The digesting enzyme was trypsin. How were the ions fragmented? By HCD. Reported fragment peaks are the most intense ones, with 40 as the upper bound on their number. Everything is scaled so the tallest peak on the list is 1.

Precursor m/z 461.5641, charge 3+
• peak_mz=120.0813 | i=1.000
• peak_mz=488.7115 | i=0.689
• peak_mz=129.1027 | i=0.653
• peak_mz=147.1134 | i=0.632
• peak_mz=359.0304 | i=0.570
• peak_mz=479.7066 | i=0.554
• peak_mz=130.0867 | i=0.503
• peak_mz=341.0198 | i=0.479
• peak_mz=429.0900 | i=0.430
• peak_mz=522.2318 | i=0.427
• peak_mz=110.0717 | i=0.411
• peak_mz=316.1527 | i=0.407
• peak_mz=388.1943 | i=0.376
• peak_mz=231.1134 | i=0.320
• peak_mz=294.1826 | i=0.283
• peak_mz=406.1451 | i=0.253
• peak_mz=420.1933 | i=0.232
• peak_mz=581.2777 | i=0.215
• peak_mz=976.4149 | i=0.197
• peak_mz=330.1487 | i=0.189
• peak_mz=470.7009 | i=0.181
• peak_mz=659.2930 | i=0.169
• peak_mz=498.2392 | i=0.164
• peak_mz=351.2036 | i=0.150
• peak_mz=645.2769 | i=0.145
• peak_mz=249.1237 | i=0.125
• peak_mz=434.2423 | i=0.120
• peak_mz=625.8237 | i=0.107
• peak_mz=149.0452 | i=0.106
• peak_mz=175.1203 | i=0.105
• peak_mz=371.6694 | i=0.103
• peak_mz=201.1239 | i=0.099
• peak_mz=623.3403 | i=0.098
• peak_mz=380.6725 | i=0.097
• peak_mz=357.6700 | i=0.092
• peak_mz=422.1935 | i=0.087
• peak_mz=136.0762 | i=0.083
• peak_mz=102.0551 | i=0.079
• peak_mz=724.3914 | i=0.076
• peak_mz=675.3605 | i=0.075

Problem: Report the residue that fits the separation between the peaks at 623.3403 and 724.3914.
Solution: For a gap of 101.0511, the match is threonine (T), with residue mass 101.0477.

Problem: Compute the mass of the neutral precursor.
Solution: 1381.670 Da, found by subtracting 1.00728 from the m/z and multiplying the difference by 3.

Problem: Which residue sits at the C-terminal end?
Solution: Lysine [K].

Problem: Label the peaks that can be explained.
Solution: 120.0813 [Imm-F] | 488.7115 [b8^2+] | 129.1027 [y1-H2O] | 147.1134 [y1] | 479.7066 [b8-H2O^2+] | 130.0867 [y1-NH3] | 522.2318 [b4] | 110.0717 [Imm-H] | 294.1826 [y2] | 976.4149 [b8] | 330.1487 [b5^2+] | 659.2930 [b5] | 371.6694 [b6-H2O^2+] | 623.3403 [y5] | 380.6725 [b6^2+] | 422.1935 [b7-H2O^2+] | 136.0762 [Imm-Y] | 724.3914 [y6]

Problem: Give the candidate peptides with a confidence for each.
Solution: SRYDHTTDIFK
Posterior probability: 99%
Runners-up: n/a

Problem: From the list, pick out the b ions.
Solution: b4, b5, b6 and b8.

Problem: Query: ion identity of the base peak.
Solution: m/z 120.0813 is labelled Imm-F, which refers to the immonium ion of phenylalanine.